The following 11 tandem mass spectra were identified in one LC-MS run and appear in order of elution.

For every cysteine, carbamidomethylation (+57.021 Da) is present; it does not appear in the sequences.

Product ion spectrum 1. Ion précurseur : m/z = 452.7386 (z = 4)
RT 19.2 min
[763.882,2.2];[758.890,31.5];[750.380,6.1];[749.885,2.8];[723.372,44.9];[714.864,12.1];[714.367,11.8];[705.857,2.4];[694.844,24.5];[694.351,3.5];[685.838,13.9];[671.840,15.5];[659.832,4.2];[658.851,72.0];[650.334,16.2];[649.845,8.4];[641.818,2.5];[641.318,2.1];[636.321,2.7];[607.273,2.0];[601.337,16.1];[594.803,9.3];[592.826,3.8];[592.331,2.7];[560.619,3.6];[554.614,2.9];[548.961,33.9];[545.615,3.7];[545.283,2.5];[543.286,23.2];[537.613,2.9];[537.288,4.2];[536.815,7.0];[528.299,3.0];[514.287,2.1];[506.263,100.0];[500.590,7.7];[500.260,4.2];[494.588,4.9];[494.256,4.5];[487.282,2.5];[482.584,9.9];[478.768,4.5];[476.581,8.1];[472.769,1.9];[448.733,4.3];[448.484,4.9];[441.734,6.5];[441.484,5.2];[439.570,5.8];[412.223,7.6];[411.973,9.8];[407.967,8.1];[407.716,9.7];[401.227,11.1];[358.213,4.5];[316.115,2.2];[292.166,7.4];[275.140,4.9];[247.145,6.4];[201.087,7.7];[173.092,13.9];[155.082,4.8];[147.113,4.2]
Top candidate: YKAEDEVQRERVSAK (prob. 99%)
Modified residues: none | Monoisotopic mass: 1806.9224 Da | Order not shown by the fragments: Q8-A14
Peak labels: [(506.263, "y13(3+)"), (658.851, "y11(2+)"), (723.372, "y12(2+)"), (548.961, "y14(3+)"), (758.890, "y13(2+)"), (650.334, "y11-NH3(2+)"), (601.337, "y10(2+)"), (173.092, "int. AE-CO"), (714.864, "y12-NH3(2+)"), (714.367, "y12-H2O(2+)"), (401.227, "y10(3+)"), (482.584, "y12(3+)"), (411.973, "y14(4+)"), (649.845, "y11-H2O(2+)"), (201.087, "int. AE"), (412.223, "y14(4+) M+1"), (292.166, "b2"), (536.815, "y9(2+)"), (750.380, "y13-NH3(2+)"), (439.570, "y11(3+)"), (275.140, "b2-NH3"), (448.484, "precursor-NH3(4+)"), (478.768, "y8-NH3(2+)"), (358.213, "y9(3+)"), (448.733, "precursor-NH3(4+) M+1"), (147.113, "y1"), (592.826, "y10-NH3(2+)"), (528.299, "y9-NH3(2+)"), (554.614, "b14(3+)"), (749.885, "y13-H2O(2+)"), (592.331, "y10-H2O(2+)"), (487.282, "y8(2+)"), (316.115, "int. AED"), (607.273, "b5")]

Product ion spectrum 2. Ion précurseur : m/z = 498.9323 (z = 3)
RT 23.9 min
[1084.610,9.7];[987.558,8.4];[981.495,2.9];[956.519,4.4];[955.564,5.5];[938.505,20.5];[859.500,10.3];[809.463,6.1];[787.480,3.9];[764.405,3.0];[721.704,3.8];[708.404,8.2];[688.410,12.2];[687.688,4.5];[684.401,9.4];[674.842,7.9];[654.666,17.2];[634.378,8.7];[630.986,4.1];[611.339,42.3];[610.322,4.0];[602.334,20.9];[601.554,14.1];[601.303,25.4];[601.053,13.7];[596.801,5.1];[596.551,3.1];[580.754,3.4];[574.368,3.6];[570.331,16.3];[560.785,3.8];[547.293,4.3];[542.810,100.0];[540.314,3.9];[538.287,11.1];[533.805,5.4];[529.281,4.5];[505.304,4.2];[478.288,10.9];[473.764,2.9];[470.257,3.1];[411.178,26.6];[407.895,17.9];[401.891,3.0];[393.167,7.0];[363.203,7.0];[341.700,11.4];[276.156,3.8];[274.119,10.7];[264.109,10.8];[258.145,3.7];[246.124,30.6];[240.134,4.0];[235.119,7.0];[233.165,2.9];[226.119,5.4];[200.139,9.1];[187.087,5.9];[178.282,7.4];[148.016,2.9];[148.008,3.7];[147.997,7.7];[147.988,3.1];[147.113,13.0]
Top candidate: SWHPQTLRNVEK (prob. 99%)
Modified residues: none | Monoisotopic mass: 1493.7739 Da | Order not shown by the fragments: S1-W2, T6-N9
Peak labels: [(542.810, "y9(2+)"), (611.339, "y10(2+)"), (246.124, "a2"), (411.178, "b3"), (602.334, "y10-H2O(2+)"), (407.895, "y10(3+)"), (147.113, "y1"), (274.119, "b2"), (859.500, "y7"), (1084.610, "y9"), (987.558, "y8"), (674.842, "b11(2+)"), (235.119, "int. HP"), (393.167, "b3-H2O"), (226.119, "int. PQ"), (533.805, "y9-H2O(2+)"), (610.322, "b10(2+)"), (276.156, "y2"), (560.785, "b9(2+)"), (258.145, "y2-H2O")]
Probable second peptide in the scan: NLKPSPAVNLRTGK, charge 3, m/z 498.96; its peaks: b5 540.314, y5 574.368, y6 688.410, b7 708.404, y7 787.480, y9 955.564

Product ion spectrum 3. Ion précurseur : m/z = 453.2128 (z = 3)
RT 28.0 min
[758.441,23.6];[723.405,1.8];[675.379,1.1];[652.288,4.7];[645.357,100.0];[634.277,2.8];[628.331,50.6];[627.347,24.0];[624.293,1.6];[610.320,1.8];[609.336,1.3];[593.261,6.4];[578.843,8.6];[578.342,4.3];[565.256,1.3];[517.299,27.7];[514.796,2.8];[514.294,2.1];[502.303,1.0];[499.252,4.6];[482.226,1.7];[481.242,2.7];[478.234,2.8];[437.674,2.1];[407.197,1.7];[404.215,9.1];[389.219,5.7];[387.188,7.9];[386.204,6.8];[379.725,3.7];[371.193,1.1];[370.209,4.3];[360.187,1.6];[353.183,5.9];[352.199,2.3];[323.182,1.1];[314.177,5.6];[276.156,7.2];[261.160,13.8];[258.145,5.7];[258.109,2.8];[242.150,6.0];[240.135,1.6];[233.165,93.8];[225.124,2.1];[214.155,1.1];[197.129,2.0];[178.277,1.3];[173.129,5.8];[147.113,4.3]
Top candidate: YRGMGSLDAMEK (prob. 90%)
Modified residues: none | Monoisotopic mass: 1356.6166 Da | Order not shown by the fragments: Y1-G5
Peak labels: [(276.156, "y2"), (593.261, "y5"), (258.145, "y2-H2O"), (652.288, "b6"), (147.113, "y1"), (634.277, "b6-H2O"), (478.234, "y4"), (407.197, "y3"), (624.293, "a6"), (565.256, "b5")]

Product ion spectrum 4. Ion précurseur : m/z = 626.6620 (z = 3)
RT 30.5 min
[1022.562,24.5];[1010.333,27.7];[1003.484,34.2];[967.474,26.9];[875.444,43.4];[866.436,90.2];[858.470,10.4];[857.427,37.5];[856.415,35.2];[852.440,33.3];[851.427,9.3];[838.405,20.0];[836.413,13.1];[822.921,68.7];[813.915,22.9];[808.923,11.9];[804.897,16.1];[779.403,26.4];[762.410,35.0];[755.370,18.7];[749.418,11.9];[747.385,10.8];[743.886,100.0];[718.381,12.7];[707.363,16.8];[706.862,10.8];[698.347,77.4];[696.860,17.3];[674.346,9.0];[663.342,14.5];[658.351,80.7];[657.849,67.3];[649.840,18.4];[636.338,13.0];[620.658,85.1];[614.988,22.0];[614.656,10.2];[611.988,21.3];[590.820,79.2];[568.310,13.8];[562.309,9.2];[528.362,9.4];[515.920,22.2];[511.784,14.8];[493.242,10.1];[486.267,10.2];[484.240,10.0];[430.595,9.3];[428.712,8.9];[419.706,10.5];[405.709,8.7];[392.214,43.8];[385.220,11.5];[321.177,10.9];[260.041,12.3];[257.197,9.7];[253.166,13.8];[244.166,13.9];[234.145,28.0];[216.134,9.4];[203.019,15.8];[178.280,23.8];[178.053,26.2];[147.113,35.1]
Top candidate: LRDTPDGTFLVRDASSK (prob. 99%)
Modified residues: none | Monoisotopic mass: 1876.9643 Da | Order not shown by the fragments: L1-R2, P5-D6, R12-D13
Peak labels: [(743.886, "b13(2+)"), (866.436, "b16(2+)"), (620.658, "precursor-H2O(3+)"), (590.820, "y11(2+)"), (698.347, "b6"), (822.921, "b15(2+)"), (392.214, "y4"), (857.427, "b16-H2O(2+)"), (856.415, "b8"), (147.113, "y1"), (762.410, "y7"), (1003.484, "b9"), (234.145, "y2"), (779.403, "b14(2+)"), (1022.562, "y9"), (813.915, "b15-H2O(2+)"), (838.405, "b8-H2O"), (755.370, "b7"), (696.860, "y13(2+)"), (804.897, "y15(2+)"), (511.784, "y9(2+)"), (663.342, "y6"), (253.166, "b2-NH3"), (385.220, "b3"), (321.177, "y3"), (747.385, "y14(2+)"), (419.706, "b8-H2O(2+)"), (858.470, "y8-NH3"), (486.267, "b4"), (493.242, "b9-H2O(2+)"), (216.134, "y2-H2O"), (562.309, "y10(2+)"), (428.712, "b8(2+)")]

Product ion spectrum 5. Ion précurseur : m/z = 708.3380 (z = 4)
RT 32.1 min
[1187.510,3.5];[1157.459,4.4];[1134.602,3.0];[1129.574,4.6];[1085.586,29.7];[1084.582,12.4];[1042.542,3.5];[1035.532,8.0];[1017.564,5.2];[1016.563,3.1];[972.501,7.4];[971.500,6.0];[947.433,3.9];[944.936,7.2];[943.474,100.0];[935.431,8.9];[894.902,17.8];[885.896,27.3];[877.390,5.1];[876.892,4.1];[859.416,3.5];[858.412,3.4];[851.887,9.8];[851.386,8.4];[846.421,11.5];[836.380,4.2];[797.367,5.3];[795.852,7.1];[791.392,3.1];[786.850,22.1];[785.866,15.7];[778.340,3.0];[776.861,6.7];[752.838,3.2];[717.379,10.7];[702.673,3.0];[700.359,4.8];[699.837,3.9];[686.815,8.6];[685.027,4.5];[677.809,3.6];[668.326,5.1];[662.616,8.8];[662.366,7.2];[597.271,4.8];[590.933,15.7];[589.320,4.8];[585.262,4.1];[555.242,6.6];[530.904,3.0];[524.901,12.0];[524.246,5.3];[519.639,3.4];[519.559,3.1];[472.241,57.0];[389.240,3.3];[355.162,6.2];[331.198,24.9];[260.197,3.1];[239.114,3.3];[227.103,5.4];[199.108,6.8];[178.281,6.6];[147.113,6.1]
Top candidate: TPHTFPHSRYMSQMSVPEQAELEK (prob. 90%)
Modified residues: none | Monoisotopic mass: 2829.3214 Da | Order not shown by the fragments: T1-P2, H3-Q13, A20-E21, L22-E23
Peak labels: [(943.474, "y8"), (472.241, "y8(2+)"), (885.896, "b15-H2O(2+)"), (894.902, "b15(2+)"), (785.866, "b13(2+)"), (846.421, "y7"), (717.379, "y6"), (851.887, "b14(2+) M+1"), (935.431, "b16-H2O(2+)"), (851.386, "b14(2+)"), (199.108, "b2"), (776.861, "b13-H2O(2+)"), (555.242, "int. PEQAE"), (355.162, "int. PEQ"), (147.113, "y1"), (227.103, "int. PE"), (524.246, "b13(3+)"), (668.326, "int. PEQAEL"), (877.390, "y15-NH3(2+) M+1"), (589.320, "y5"), (1129.574, "y10"), (876.892, "y15-NH3(2+)"), (1042.542, "y9"), (389.240, "y3"), (239.114, "int. HT")]

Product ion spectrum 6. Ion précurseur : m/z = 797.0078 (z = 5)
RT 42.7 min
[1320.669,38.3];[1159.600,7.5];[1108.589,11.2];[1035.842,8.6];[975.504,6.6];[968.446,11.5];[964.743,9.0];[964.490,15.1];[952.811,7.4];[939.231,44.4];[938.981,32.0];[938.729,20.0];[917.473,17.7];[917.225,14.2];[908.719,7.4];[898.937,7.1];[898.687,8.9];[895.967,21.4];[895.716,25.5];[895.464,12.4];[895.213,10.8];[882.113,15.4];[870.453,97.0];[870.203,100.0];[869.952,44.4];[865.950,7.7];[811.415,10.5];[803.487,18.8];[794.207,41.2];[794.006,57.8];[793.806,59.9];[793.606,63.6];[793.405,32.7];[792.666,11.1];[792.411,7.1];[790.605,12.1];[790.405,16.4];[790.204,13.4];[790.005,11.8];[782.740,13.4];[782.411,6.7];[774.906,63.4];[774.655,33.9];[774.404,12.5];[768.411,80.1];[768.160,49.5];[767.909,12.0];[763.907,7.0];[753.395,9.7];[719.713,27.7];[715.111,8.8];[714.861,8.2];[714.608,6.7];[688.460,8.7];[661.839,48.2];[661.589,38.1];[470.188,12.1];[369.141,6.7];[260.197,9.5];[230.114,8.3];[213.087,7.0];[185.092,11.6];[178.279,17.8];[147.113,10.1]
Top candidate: QTSSTPSSLALTSASRIRERSESLDPDSSMDTTLILK (prob. 90%)
Modified residues: none | Monoisotopic mass: 3980.0008 Da | Order not shown by the fragments: Q1-T2, S3-T5, P6-E22, S23-D25, P26-D27, S28-M30, T32-I35
Peak labels: [(793.606, "precursor-NH3(5+)"), (793.806, "precursor-NH3(5+) M+1"), (794.006, "precursor-NH3(5+) M+2"), (794.207, "precursor-NH3(5+) M+3"), (1320.669, "y12"), (793.405, "precursor-H2O(5+)"), (803.487, "y7"), (782.740, "b22(3+)"), (1108.589, "y10"), (147.113, "y1"), (260.197, "y2"), (688.460, "y6"), (230.114, "b2"), (1159.600, "y32(3+)"), (213.087, "b2-NH3")]

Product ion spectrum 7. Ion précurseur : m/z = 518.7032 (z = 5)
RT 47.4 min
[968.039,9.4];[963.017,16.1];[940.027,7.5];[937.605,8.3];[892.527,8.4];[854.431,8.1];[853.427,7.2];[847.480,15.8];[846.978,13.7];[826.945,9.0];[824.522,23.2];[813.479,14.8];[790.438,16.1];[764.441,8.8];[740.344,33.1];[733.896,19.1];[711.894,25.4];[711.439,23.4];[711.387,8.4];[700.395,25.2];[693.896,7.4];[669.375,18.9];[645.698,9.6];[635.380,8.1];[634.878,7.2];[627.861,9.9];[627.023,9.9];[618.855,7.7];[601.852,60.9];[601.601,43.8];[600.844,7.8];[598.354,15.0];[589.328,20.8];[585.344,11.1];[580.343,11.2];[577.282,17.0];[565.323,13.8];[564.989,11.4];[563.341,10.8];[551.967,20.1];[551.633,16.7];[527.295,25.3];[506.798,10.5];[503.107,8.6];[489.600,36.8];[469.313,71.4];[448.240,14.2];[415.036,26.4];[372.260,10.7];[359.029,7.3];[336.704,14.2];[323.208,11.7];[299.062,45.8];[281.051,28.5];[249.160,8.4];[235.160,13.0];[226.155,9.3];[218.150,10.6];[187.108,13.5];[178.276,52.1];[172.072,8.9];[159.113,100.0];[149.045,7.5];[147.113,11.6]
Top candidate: SVLEAIRGRLGSFHELLLEPPKK (prob. 90%)
Modified residues: none | Monoisotopic mass: 2588.4802 Da | Order not shown by the fragments: S1-V2, L3-F13, H14-E15, P21-K22
Peak labels: [(159.113, "a2"), (469.313, "y4"), (711.439, "y6"), (824.522, "y7"), (589.328, "b16(3+)"), (551.967, "b15(3+) M+1"), (551.633, "b15(3+)"), (598.354, "y5"), (187.108, "b2"), (235.160, "y4(2+)"), (323.208, "int. PPK"), (147.113, "y1"), (580.343, "y5-H2O"), (372.260, "y3"), (627.023, "b17(3+)"), (826.945, "b15(2+)"), (937.605, "y8"), (940.027, "b17(2+)"), (693.896, "b13(2+)")]

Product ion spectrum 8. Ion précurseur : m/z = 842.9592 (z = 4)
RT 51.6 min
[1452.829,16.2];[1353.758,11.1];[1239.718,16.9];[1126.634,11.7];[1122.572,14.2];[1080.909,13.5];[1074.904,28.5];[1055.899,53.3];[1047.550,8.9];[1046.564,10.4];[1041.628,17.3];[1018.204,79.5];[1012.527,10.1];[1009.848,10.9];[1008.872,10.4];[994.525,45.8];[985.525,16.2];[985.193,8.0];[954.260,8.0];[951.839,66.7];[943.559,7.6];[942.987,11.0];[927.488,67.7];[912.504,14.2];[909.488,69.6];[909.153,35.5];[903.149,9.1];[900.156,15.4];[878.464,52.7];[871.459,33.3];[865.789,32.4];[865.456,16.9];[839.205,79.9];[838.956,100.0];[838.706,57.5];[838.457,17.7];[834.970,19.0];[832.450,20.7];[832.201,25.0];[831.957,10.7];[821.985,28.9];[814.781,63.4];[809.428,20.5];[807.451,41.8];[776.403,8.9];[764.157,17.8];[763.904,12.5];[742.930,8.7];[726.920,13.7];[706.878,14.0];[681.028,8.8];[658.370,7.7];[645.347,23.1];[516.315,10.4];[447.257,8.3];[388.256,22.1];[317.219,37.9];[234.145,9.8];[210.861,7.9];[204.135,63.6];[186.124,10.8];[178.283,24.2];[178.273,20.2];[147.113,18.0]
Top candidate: RDSQVIIDTLRDTLEERNATVVSLQQALGK (prob. 90%)
Modified residues: none | Monoisotopic mass: 3367.8059 Da | Order not shown by the fragments: R1-D8, T9-D12, T13-E15, N18-T20, V22-S23
Peak labels: [(838.956, "precursor-NH3(4+) M+1"), (839.205, "precursor-NH3(4+) M+2"), (1018.204, "b27(3+)"), (909.488, "b24(3+) M+1"), (927.488, "b8"), (951.839, "b25(3+)"), (204.135, "y2"), (814.781, "y22(3+)"), (838.706, "precursor-NH3(4+)"), (1055.899, "b28(3+)"), (878.464, "b15(2+)"), (994.525, "b26(3+)"), (807.451, "y15(2+)"), (317.219, "y3"), (909.153, "b24(3+)"), (871.459, "b23(3+)"), (1074.904, "b29(3+)"), (388.256, "y4"), (809.428, "b21(3+)"), (147.113, "y1"), (838.457, "precursor-H2O(4+)"), (706.878, "b12(2+)"), (942.987, "b16(2+)"), (186.124, "y2-H2O"), (516.315, "y5"), (1012.527, "b17-NH3(2+)"), (776.403, "b20(3+)"), (681.028, "b17(3+)"), (742.930, "y14(2+)"), (943.559, "y9")]

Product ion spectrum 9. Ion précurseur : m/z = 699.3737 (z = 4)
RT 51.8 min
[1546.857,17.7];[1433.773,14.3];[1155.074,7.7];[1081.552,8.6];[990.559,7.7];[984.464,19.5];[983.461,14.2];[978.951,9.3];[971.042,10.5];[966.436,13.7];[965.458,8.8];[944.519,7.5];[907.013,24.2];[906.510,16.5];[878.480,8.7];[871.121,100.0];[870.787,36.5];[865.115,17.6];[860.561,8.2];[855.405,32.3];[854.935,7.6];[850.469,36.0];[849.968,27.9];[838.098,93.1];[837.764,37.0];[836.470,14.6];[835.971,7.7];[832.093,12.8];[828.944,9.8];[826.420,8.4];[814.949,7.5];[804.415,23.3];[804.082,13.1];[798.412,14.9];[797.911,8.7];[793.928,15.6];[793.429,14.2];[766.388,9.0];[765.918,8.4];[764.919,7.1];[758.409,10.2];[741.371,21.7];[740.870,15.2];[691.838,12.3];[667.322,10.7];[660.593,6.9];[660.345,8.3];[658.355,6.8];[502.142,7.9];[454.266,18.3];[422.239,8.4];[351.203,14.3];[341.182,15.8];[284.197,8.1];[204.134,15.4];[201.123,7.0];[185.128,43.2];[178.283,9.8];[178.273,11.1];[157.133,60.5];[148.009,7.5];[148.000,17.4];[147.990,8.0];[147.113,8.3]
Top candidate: ALVTLSSGDMRRALNILQSTNMAFGK (prob. 99%)
Modified residues: none | Monoisotopic mass: 2793.4630 Da | Order not shown by the fragments: A1-L2, S6-N15, S19-T20, N21-M22
Peak labels: [(871.121, "y24(3+) M+1"), (838.098, "y23(3+) M+1"), (157.133, "a2"), (185.128, "b2"), (837.764, "y23(3+)"), (870.787, "y24(3+)"), (850.469, "b16(2+) M+1"), (855.405, "y8"), (849.968, "b16(2+)"), (907.013, "b17(2+) M+1"), (804.415, "y22(3+) M+1"), (906.510, "b17(2+)"), (793.928, "b15(2+) M+1"), (204.134, "y2"), (351.203, "y3"), (983.461, "y9"), (793.429, "b15(2+)"), (966.436, "y9-NH3"), (804.082, "y22(3+)"), (667.322, "y6"), (766.388, "y21(3+)"), (965.458, "y9-H2O"), (422.239, "y4"), (147.113, "y1"), (284.197, "b3")]

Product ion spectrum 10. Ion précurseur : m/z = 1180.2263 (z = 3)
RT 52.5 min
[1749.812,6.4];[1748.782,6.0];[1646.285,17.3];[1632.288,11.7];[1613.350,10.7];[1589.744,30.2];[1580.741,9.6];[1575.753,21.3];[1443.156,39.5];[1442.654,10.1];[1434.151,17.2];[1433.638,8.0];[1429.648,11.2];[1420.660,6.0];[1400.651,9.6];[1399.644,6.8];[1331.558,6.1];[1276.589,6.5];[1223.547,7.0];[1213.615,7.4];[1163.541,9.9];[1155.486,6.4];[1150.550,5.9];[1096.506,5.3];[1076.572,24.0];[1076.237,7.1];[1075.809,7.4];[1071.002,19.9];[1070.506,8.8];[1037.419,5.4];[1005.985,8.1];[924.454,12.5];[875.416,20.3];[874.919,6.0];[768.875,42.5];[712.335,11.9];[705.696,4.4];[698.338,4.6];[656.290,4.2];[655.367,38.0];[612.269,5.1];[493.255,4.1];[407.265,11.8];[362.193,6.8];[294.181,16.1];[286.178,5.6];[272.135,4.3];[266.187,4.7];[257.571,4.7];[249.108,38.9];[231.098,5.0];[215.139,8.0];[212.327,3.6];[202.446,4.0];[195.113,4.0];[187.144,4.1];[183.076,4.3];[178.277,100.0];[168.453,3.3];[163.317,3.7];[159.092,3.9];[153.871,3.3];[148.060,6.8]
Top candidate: ERTWRSEYDSLLPDVYEWPESASSPPVITE (prob. 90%)
Modified residues: none | Monoisotopic mass: 3537.6576 Da | Order not shown by the fragments: E1-D9, S10-L11, P13-D14, P19-E20, S21-S24, P25-V27
Peak labels: [(768.875, "b12(2+)"), (249.108, "y2"), (655.367, "y6"), (1071.002, "b17(2+) M+1"), (1434.151, "b24-NH3(2+)"), (294.181, "int. PPV"), (924.454, "b15(2+)"), (712.335, "b11(2+)"), (407.265, "int. PPVI"), (1442.654, "b24(2+)"), (1163.541, "b18(2+)"), (1580.741, "b27-NH3(2+)"), (1070.506, "b17(2+)"), (1005.985, "b16(2+)"), (1433.638, "b24-H2O(2+)"), (1223.547, "b9"), (148.060, "y1"), (362.193, "y3"), (1276.589, "b20(2+)"), (874.919, "b14(2+)"), (612.269, "b9(2+)"), (231.098, "y2-H2O"), (159.092, "Imm-W")]

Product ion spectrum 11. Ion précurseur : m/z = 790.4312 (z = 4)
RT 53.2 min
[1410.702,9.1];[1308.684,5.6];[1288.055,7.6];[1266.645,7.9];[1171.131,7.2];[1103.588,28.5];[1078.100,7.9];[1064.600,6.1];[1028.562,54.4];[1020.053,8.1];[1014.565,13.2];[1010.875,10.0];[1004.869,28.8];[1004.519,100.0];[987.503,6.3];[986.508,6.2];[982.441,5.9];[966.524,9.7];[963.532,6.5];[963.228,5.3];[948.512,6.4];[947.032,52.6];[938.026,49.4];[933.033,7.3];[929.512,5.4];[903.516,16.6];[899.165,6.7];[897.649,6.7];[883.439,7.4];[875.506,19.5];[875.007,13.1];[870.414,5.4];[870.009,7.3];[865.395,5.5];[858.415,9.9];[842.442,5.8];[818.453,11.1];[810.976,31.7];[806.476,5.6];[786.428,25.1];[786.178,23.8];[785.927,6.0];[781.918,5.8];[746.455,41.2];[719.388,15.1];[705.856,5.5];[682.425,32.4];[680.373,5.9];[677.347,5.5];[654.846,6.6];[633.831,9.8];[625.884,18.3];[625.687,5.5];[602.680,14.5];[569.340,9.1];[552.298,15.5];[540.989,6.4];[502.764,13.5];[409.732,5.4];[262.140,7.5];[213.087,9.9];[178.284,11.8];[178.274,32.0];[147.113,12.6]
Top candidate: VRLLREELQLLQEQGSYVGEVVRAMDK (prob. 99%)
Modified residues: none | Monoisotopic mass: 3157.6918 Da | Order not shown by the fragments: V1-Q9, G19-E20, V22-R23, A24-M25
Peak labels: [(1004.519, "y9"), (1028.562, "b17(2+)"), (947.032, "b16(2+)"), (938.026, "b16-H2O(2+)"), (746.455, "b12(2+)"), (682.425, "b11(2+)"), (810.976, "b13(2+)"), (1004.869, "b26(3+)"), (1103.588, "y10"), (786.428, "precursor-NH3(4+) M+1"), (786.178, "precursor-NH3(4+)"), (875.506, "b14(2+) M+1"), (625.884, "b10(2+)"), (903.516, "b15(2+)"), (552.298, "y10(2+)"), (719.388, "y6"), (602.680, "b15(3+)"), (502.764, "y9(2+)"), (875.007, "b14(2+)"), (147.113, "y1"), (818.453, "y7"), (633.831, "y11(2+)"), (966.524, "b25(3+)"), (1410.702, "y13"), (569.340, "b9(2+)"), (1020.053, "b17-NH3(2+)"), (1078.100, "b18(2+)"), (1266.645, "y11"), (262.140, "y2"), (1171.131, "b20(2+)"), (899.165, "b23(3+)"), (540.989, "b13(3+)"), (987.503, "y9-NH3"), (986.508, "y9-H2O"), (785.927, "precursor-H2O(4+)"), (677.347, "y12(2+)"), (705.856, "y13(2+)"), (409.732, "y7(2+)")]

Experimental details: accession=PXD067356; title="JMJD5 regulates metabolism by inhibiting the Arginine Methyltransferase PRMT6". Organisms in this study: Homo sapiens and Mus musculus. Conditions of this sample: genotype: JMJD5 wild type. Proteins were subjected to digestion with trypsin. MS2 spectra: HCD, acquired on Orbitrap Fusion Lumos.